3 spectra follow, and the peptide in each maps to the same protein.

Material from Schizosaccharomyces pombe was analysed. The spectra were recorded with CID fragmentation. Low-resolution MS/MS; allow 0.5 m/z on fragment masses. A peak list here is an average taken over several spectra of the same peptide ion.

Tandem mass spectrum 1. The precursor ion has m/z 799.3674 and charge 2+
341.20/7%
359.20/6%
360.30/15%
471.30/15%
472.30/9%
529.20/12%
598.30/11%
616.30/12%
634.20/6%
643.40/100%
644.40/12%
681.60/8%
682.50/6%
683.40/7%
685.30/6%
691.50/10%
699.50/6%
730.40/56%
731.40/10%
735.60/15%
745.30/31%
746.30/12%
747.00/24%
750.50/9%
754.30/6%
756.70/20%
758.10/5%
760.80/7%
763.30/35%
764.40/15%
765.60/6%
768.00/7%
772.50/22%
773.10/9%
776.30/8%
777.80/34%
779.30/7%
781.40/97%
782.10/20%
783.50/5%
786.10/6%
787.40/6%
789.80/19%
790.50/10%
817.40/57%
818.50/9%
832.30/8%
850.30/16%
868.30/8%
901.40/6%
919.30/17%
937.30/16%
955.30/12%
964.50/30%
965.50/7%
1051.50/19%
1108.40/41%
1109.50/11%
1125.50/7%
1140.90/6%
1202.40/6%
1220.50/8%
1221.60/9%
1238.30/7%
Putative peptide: ESC(cam)LGSFSSPSVNAR, firm
Explained peaks:
643.40,y6
781.40,b7
817.40,y8
730.40,y7
1108.40,y11
763.30,b7-H2O
964.50,y9
1051.50,y10
850.30,b8-H2O
937.30,b9-H2O
764.40,b7-H2O iso1
360.30,y3
955.30,b9
529.20,b5-H2O
644.40,y6 iso1
616.30,b6-H2O
1109.50,y11 iso1
691.50,y13++
731.40,y7 iso1
790.50,prec-H2O++
1221.60,y12
818.50,y8 iso1
1220.50,b12-H2O
868.30,b8
965.50,y9 iso1
359.20,b3-H2O
634.20,b6

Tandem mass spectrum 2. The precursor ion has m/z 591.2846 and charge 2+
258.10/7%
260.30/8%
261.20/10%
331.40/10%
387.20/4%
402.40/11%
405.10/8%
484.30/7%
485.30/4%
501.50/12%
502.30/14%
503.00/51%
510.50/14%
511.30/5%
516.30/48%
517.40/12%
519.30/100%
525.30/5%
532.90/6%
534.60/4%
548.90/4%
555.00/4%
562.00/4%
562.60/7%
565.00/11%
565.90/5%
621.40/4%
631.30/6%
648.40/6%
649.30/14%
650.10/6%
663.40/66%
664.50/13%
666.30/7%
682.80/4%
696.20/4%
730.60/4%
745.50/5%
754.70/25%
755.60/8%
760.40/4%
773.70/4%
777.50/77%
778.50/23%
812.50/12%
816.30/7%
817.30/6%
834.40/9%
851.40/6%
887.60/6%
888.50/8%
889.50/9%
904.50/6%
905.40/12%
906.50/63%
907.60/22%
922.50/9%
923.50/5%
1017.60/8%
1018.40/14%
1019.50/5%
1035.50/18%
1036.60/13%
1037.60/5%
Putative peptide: GSMENFNAAIK, firm
Explained peaks:
519.30,b5 or y9++
777.50,y7
663.40,y6
906.50,y8
516.30,y5
778.50,y7 iso1
907.60,y8 iso1
1035.50,b10
510.50,y9-H2O++
1018.40,b10-NH3
649.30,b6-NH3
502.30,b5-NH3
664.50,y6 iso1
1036.60,b10 iso1
905.40,b9-NH3
517.40,y5 iso1
402.40,y4
331.40,y3
834.40,b8-NH3
922.50,b9
889.50,y8-NH3
405.10,b4
260.30,y2
888.50,y8-H2O
666.30,b6
258.10,b3-H2O
648.40,b6-H2O
904.50,b9-H2O
851.40,b8
923.50,b9 iso1
387.20,b4-H2O
760.40,y7-NH3

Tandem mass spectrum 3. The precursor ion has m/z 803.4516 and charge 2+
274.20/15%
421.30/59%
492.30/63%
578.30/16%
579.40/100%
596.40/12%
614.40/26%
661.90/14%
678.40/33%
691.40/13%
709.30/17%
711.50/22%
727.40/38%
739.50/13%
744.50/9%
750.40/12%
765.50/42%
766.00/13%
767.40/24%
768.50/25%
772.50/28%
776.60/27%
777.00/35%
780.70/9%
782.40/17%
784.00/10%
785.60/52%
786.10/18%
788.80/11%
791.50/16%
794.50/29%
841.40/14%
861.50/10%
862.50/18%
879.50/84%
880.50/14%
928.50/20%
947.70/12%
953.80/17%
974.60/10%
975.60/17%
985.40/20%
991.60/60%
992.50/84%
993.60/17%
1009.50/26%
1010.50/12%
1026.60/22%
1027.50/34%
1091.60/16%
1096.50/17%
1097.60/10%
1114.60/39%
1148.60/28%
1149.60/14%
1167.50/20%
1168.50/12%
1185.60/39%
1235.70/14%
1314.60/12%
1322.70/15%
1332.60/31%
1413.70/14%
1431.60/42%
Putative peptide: AIVSSGVLNSVSAFVR, firm
Explained peaks:
579.40,y5
992.50,y9
879.50,y8
492.30,y4
421.30,y3
765.50,y7
1114.60,b12
1185.60,b13
727.40,b8
1027.50,b11
678.40,y6
1332.60,b14
794.50,prec-H2O++
1148.60,y11
1009.50,b11-H2O
614.40,b7
711.50,y14++
928.50,b10
993.60,y9 iso1
1096.50,b12-H2O
1091.60,y10
1322.70,y13
274.20,y2
880.50,y8 iso1
1413.70,b15-H2O
1235.70,y12
1149.60,y11 iso1
841.40,b9
661.90,y13++
1314.60,b14-H2O
596.40,b7-H2O

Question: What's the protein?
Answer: Probable mitochondrial import receptor subunit tom70 (tom70, O14217).

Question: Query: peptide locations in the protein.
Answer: AIVSSGVLNSVSAFVR (12-27), ESCLGSFSSPSVNAR (334-348), GSMENFNAAIK (365-375).

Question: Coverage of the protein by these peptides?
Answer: 7%, that is 42 of 625 residues.